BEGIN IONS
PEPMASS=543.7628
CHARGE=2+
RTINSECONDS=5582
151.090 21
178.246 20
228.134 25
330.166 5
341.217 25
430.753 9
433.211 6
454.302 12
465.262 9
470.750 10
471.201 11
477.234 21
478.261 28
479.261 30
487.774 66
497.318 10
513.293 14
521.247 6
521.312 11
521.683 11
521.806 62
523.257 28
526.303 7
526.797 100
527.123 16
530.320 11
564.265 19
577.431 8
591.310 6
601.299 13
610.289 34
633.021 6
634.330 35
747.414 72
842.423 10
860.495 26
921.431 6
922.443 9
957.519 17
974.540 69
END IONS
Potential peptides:
- SEIFSPM[Oxidation]LF (90%)
Modified residues: oxidation on M7
Elemental formula: C51H75N9O15S
Precursor mass error: +0.7 ppm
Explained intensity: 13%
Bonds covered: 4 of 8
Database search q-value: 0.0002
Source protein: Phosphatidylinositol 3-kinase regulatory subunit alpha (PIK3R1, P27986)
Position in protein: 265-273
Assigned peaks: 610.289 = y5+; 523.257 = y4+; 477.234 = b4+; 564.265 = b5+; 921.431 = b8+; 330.166 = b3+

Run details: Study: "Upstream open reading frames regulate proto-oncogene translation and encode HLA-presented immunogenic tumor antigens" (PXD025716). Organism: Homo sapiens. Was there a digestion step? No, the peptides were measured without protease treatment. Fragmented using CID.